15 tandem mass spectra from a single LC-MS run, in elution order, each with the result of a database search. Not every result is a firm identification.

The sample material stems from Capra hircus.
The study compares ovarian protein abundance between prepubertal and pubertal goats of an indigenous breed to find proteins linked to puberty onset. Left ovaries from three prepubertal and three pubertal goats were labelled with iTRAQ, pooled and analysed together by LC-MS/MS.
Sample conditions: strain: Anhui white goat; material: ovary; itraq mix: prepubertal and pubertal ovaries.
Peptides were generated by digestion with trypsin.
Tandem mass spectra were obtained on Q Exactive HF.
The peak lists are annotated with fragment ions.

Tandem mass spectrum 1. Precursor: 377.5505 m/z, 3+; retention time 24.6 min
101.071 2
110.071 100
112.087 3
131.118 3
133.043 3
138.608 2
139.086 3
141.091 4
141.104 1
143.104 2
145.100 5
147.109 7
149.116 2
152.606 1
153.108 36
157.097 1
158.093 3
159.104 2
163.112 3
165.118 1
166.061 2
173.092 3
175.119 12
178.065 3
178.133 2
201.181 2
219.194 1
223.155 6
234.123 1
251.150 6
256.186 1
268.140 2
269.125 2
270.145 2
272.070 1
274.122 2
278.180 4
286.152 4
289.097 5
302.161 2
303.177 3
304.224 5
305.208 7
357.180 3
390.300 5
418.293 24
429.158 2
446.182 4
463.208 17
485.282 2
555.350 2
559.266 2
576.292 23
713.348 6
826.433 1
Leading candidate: not identified
Measured neutral mass: 1129.630 Da

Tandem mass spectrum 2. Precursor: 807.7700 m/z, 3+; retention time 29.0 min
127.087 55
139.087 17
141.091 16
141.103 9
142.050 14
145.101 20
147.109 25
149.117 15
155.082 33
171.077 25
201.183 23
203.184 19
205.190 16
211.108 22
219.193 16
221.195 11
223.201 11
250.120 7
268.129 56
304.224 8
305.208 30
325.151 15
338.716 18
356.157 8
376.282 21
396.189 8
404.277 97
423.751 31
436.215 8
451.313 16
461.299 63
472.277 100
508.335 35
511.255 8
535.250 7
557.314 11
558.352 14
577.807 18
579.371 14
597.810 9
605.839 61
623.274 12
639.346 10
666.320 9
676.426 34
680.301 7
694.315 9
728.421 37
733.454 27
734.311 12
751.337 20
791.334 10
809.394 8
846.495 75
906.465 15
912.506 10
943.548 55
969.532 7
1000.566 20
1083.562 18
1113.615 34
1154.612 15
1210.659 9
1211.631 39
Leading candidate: not identified
Measured neutral mass: 2420.288 Da

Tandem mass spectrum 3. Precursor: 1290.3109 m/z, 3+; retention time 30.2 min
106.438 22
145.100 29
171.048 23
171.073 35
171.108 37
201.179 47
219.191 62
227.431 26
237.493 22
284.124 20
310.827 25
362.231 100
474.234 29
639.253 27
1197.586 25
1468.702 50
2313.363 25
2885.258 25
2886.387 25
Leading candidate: no reliable match
Measured neutral mass: 3867.911 Da

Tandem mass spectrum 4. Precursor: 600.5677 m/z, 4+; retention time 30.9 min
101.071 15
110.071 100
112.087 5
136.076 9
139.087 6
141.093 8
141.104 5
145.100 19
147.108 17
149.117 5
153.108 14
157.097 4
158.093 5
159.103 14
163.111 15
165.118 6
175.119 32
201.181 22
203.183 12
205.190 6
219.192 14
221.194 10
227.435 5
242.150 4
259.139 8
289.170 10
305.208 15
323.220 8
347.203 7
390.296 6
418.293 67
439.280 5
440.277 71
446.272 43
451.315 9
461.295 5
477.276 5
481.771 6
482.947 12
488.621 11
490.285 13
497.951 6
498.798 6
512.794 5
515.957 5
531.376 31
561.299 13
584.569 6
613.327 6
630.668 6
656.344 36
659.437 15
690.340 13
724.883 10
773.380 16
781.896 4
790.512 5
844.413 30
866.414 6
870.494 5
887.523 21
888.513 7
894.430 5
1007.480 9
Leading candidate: no confident match
Measured neutral mass: 2398.242 Da

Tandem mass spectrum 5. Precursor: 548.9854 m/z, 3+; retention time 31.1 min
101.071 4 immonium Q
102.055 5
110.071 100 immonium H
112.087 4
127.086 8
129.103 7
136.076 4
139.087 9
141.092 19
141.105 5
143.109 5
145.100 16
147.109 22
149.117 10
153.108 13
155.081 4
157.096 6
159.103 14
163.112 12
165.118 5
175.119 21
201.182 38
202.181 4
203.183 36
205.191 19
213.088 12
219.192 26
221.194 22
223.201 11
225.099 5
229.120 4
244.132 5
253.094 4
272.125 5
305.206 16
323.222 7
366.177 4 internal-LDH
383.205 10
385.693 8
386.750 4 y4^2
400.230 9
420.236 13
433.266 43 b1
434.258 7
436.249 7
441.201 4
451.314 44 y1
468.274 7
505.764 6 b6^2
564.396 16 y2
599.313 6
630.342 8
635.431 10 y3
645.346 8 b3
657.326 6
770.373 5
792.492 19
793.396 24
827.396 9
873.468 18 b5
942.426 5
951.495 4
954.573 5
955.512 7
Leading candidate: [+304.2054]-QPDLDHALK[+304.2054]
Assignment confidence: moderate, 80%
Alternatives: another sequence or form [very weak, 20%]
Measured neutral mass: 1643.934 Da

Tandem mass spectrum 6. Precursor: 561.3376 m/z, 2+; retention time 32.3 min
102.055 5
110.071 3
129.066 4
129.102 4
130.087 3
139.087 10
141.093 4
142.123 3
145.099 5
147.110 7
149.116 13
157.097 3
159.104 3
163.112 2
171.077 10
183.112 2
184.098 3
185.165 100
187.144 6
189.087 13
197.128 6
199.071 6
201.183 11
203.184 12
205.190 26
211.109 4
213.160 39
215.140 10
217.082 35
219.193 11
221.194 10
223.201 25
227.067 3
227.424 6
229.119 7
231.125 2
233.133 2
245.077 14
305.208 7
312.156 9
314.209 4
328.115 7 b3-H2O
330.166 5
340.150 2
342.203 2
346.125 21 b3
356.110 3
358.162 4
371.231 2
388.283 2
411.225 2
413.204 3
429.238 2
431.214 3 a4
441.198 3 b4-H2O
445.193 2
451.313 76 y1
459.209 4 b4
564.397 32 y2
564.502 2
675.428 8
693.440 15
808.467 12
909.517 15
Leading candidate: [+42.0106]-TDSLVIK[+304.2054]
Assignment confidence: weak, 55%
Alternatives: another sequence or form [weak, 45%]
Measured neutral mass: 1120.661 Da

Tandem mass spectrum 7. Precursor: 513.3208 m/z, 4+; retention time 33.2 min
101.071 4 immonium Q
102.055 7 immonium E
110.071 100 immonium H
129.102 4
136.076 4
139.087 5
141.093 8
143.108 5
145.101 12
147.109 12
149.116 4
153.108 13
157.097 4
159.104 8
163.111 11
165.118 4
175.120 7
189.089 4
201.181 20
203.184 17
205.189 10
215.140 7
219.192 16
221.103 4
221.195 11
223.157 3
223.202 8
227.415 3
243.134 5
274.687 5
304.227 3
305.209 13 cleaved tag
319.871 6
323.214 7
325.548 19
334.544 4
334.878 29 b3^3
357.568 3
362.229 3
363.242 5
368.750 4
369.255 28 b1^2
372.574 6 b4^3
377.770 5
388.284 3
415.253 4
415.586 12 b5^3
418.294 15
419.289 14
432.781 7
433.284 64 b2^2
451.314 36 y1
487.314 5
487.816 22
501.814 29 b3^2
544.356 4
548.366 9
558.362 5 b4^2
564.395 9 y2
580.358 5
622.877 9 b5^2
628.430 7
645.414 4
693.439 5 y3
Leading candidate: [+304.2054]-K[+304.2054]QHLEIELK[+304.2054]
Assignment confidence: strong, 85%
Alternatives: another sequence or form [very weak, 15%]
Bond coverage: 8 of 8; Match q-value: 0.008; Source protein: Desmoplakin (DSP, A0A452EHR7); Protein's organism: Capra hircus; Measured neutral mass: 2049.254 Da

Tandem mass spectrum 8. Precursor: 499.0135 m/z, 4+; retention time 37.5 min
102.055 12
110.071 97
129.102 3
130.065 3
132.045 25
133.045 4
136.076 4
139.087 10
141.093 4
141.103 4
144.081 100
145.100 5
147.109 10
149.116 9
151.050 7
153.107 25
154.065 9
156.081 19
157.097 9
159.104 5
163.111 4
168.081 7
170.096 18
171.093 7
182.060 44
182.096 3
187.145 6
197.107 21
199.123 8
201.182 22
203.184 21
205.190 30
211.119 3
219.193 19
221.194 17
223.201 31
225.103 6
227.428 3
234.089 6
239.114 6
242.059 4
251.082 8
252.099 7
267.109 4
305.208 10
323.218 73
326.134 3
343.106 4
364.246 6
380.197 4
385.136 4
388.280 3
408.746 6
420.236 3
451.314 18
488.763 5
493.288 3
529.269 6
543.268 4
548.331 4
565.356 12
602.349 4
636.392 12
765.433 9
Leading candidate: unknown
Measured neutral mass: 1992.025 Da

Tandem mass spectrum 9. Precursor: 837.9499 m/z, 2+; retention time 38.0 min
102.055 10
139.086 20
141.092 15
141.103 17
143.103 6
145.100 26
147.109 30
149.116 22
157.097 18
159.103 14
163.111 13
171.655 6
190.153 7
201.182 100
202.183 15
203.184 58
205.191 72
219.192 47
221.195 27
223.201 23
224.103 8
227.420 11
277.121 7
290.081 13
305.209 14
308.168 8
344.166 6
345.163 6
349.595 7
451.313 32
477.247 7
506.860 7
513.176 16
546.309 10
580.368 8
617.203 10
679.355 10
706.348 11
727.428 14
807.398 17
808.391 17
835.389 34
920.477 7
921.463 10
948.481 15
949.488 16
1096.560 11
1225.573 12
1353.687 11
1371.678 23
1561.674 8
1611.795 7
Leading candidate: none found
Measured neutral mass: 1673.885 Da

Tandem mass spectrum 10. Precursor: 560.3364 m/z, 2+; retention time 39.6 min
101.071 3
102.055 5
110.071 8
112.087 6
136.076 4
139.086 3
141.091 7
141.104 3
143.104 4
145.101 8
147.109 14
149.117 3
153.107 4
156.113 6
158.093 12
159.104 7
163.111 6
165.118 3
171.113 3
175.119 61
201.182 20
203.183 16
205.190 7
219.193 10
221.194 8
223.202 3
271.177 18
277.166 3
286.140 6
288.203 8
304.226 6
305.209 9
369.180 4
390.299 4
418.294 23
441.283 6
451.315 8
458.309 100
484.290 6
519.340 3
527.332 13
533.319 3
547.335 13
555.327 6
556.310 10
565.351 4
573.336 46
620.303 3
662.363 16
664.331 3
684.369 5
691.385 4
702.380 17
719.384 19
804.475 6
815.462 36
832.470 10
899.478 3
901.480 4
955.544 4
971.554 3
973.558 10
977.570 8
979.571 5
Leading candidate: not identified
Measured neutral mass: 1118.658 Da

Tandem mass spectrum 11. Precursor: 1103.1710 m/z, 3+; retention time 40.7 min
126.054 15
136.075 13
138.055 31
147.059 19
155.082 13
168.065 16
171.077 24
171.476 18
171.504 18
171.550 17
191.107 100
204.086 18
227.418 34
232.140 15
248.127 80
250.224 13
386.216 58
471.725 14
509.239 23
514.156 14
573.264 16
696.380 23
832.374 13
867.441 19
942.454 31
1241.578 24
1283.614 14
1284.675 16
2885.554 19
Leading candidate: unidentified
Measured neutral mass: 3306.491 Da

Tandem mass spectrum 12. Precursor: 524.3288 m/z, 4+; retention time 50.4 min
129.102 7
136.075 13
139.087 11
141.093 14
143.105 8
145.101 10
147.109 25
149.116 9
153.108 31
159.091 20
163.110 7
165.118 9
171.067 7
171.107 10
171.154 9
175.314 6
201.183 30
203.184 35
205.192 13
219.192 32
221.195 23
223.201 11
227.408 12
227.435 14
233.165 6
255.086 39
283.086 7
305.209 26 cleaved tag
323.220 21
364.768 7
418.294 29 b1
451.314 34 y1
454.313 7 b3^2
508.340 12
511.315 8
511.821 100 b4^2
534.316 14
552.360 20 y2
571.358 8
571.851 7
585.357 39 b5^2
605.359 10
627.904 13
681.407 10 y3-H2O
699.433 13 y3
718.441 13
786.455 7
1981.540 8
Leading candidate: [+304.2054]-IGK[+304.2054]DFILFTK[+304.2054]
Assignment confidence: strong, 95%
Alternatives: none close
Bond coverage: 7 of 9; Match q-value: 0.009; Measured neutral mass: 2093.286 Da

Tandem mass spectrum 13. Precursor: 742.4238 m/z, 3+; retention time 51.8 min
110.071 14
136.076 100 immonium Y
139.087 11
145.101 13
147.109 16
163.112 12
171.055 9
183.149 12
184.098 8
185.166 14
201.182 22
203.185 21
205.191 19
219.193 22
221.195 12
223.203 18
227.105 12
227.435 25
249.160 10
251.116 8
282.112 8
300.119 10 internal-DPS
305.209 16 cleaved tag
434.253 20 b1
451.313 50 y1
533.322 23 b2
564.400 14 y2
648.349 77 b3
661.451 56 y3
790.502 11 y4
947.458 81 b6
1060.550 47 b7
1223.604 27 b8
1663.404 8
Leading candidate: [+304.2054]-EVDPSDLYIVEPLK[+304.2054]
Assignment confidence: very strong, 99%
Alternatives: none close
Bond coverage: 10 of 13; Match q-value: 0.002; Measured neutral mass: 2224.250 Da

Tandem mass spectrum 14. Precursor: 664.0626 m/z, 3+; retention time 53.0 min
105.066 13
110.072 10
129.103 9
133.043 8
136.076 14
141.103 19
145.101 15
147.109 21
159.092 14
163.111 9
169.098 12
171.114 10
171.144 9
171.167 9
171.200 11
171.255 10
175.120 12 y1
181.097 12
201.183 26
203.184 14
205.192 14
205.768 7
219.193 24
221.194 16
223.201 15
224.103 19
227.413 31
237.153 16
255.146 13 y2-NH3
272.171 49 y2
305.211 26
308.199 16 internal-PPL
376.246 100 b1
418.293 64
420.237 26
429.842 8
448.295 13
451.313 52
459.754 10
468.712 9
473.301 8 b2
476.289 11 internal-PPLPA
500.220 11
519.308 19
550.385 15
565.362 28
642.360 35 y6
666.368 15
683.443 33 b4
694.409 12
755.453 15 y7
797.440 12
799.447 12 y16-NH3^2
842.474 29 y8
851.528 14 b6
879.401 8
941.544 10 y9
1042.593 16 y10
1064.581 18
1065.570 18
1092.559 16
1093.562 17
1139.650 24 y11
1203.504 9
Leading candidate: [+304.2054]-APPLPAPTVSLGALEPR
Assignment confidence: strong, 90%
Alternatives: none close
Bond coverage: 11 of 16; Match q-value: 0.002; Measured neutral mass: 1989.166 Da

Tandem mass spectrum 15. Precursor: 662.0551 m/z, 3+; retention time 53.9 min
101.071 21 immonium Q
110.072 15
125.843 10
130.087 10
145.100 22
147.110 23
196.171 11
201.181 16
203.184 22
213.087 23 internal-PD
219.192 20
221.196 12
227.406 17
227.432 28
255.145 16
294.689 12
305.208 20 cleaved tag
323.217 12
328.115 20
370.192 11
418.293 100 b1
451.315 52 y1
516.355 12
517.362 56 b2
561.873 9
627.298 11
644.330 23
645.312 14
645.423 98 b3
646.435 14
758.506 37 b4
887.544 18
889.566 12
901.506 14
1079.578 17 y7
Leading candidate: [+304.2054]-LVQLFPDDTSLK[+304.2054]
Assignment confidence: strong, 85%
Alternatives: another sequence or form [very weak, 15%]
Bond coverage: 6 of 11; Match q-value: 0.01; Source protein: Aspartyl/asparaginyl beta-hydroxylase (ASPH, A0A452GAT4); Protein's organism: Capra hircus; Measured neutral mass: 1983.143 Da